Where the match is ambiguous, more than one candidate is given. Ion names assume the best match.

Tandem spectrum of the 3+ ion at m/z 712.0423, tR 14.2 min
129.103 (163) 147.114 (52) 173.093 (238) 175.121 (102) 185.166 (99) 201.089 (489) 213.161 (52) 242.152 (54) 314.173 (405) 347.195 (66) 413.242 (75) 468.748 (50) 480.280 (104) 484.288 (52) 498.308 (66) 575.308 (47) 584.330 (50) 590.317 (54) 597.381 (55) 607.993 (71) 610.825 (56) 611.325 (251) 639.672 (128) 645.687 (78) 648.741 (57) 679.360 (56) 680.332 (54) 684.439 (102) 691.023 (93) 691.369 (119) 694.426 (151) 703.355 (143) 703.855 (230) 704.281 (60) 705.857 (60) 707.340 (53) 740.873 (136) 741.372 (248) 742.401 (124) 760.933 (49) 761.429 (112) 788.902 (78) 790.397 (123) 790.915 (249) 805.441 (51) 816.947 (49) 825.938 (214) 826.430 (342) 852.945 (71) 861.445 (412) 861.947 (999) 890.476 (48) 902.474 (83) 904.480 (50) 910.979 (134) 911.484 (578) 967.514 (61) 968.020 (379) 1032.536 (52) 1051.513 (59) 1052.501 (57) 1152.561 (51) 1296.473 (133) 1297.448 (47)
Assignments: 201.089 b2, 861.445 y16++, 314.173 b3, 173.093 a2, 129.103 y1-H2O, 740.873 y13++, 910.979 y17++, 790.397 y14++, 902.474 y17-NH3++, 413.242 b4, 347.195 y3, 967.514 y18++, 1051.513 y9, 590.317 y5, 242.152 internal VAA, 147.114 y1, 1152.561 y10, 805.441 y7, 468.748 y8++
Ranking: {"AELVAAVAEKTDMSKKDAEK": 0.99}
Formula: C90H156N24O33S
Theoretical neutral mass: 2133.0987 Da
Error: +3.0 ppm
Matched intensity: 31%
Cleavages seen: 12 of 19
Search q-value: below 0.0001
From protein: Bacterial DNA-binding protein (DEACI_0534, A0A8S0X396)
Location: 4-23
Protein's organism: Acididesulfobacillus acetoxydans
Observed mass: 2133.105 Da

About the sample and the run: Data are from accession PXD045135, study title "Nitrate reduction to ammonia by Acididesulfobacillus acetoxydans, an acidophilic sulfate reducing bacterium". The sample was prepared from Acididesulfobacillus acetoxydans. Conditions of this sample: strain: DSM 29876; material: cells; medium: anoxic basal medium with glycerol and yeast extract; time: mid-exponential phase; treatment: nitrate as electron acceptor (20 mM nitrate). Peptides were produced with trypsin as the protease. Tandem mass spectra were obtained on Orbitrap Exploris 480 by means of HCD fragmentation.